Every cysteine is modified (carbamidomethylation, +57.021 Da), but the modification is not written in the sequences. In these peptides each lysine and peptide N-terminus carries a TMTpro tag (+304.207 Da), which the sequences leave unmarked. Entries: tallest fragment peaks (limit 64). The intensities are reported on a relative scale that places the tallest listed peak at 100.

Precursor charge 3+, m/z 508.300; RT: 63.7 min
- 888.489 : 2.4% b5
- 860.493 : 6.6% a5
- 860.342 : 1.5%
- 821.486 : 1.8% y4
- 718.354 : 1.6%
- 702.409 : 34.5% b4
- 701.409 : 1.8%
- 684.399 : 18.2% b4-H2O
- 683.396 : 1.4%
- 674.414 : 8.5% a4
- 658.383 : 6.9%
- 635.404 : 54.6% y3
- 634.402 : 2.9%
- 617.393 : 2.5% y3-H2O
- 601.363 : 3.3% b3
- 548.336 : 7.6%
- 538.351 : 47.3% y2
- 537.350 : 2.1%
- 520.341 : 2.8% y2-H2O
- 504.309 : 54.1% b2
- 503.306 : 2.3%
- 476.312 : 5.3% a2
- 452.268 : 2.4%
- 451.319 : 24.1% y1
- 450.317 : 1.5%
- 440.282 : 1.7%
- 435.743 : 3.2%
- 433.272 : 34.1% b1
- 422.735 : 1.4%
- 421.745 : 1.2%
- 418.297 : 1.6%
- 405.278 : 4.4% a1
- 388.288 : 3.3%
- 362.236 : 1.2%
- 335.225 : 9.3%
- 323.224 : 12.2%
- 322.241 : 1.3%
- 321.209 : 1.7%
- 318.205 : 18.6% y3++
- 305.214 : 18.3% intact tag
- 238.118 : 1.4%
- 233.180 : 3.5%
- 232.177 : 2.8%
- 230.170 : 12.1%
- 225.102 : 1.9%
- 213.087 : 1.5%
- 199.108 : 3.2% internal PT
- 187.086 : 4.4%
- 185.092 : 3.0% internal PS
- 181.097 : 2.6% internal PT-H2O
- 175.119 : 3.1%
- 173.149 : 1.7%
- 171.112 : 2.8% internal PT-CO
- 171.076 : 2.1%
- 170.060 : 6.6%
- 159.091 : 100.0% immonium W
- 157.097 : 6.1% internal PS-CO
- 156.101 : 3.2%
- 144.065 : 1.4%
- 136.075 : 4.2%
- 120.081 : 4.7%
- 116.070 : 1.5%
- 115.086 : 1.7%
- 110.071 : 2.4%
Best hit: QAPTWPSK [firm, 99%]
Modified residues: only the fixed ones; Calculated monoisotopic mass: 1521.8801 Da; Matched intensity: 78%; From protein: Loricrin (LORICRIN, P23490); Location: 305-312; Neutral mass: 1521.878 Da; Stretches of unproven order: none

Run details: Species: Homo sapiens. The sample was digested using trypsin. Instrument: Orbitrap Exploris 480; fragmentation: HCD.